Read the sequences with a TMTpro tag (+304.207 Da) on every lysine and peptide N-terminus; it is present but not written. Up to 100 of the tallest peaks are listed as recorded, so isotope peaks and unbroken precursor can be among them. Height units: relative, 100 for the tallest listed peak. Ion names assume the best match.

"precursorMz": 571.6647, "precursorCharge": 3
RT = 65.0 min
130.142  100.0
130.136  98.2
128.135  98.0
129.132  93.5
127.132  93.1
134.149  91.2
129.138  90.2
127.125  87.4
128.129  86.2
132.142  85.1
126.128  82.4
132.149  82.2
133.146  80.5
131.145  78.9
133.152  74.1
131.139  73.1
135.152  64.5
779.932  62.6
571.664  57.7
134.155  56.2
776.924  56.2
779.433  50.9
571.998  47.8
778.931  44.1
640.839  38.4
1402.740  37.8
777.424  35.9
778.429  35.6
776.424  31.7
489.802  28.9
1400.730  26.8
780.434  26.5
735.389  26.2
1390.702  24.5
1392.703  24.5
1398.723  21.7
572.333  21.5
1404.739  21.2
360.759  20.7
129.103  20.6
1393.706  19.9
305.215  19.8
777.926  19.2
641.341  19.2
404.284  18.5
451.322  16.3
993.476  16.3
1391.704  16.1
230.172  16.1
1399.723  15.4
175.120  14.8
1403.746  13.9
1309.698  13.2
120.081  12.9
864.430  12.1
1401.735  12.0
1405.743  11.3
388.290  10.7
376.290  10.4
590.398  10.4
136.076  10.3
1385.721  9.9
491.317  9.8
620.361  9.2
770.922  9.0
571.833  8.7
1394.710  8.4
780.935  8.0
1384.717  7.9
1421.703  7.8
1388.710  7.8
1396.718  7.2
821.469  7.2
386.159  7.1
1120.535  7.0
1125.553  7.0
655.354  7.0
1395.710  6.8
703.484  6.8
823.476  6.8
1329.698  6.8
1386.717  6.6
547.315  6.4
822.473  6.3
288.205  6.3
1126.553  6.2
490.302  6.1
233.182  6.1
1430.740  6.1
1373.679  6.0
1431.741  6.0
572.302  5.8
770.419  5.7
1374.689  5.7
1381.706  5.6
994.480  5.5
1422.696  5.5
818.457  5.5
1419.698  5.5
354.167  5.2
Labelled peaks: [(451.322, "y1 +K"), (360.759, "y3++ +LR"), (489.802, "y5++ +EE"), (547.315, "y6++ +D"), (1309.698, "y8 +SE"), (655.354, "y8++"), (404.284, "b1 +V"), (491.317, "b2 +S"), (620.361, "b3 +E"), (735.389, "b4 +D"), (864.430, "b5 +E"), (993.476, "b6 +E"), (590.398, "y2-NH3"), (703.484, "y3-NH3"), (376.290, "a1"), (571.664, "p+++"), (305.215, "cleaved tag"), (126.128, "tag reporter"), (127.125, "tag reporter"), (127.132, "tag reporter"), (128.129, "tag reporter"), (128.135, "tag reporter"), (129.132, "tag reporter"), (129.138, "tag reporter"), (130.136, "tag reporter"), (130.142, "tag reporter"), (131.139, "tag reporter"), (131.145, "tag reporter"), (132.142, "tag reporter"), (132.149, "tag reporter"), (133.146, "tag reporter"), (133.152, "tag reporter"), (134.149, "tag reporter"), (134.155, "tag reporter"), (135.152, "tag reporter"), (490.302, "y5++ M+1"), (571.998, "p+++ M+1"), (572.333, "p+++ M+2"), (994.480, "b6 M+1")]
Interpretation: VSEDEELRK (near certain, 99%)
Formula: C61[13C]14H127N15[15N]4O25 | Calculated mass: 1711.9602 Da | Precursor error: +7.1 ppm | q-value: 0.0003 | Protein match: Tudor and KH domain-containing protein (Tdrkh, Q80VL1) | Protein positions: 194-202 | Protein's organism: Mus musculus | Measured neutral mass: 1711.972 Da

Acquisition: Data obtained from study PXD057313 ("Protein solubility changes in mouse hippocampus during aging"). Organism(s): Mus musculus. The study examines how protein solubility changes in the mouse hippocampus during aging, profiling soluble and insoluble protein fractions. Samples from different ages and fractions were labelled with 18-plex TMT, pooled, and fractionated by basic pH reverse phase chromatography, so each run holds all conditions. Sample details: run type: fraction series; material: hippocampus; fraction: 27. For digestion, trypsin was used. Fragment spectra were generated by HCD and measured on Orbitrap Exploris 480.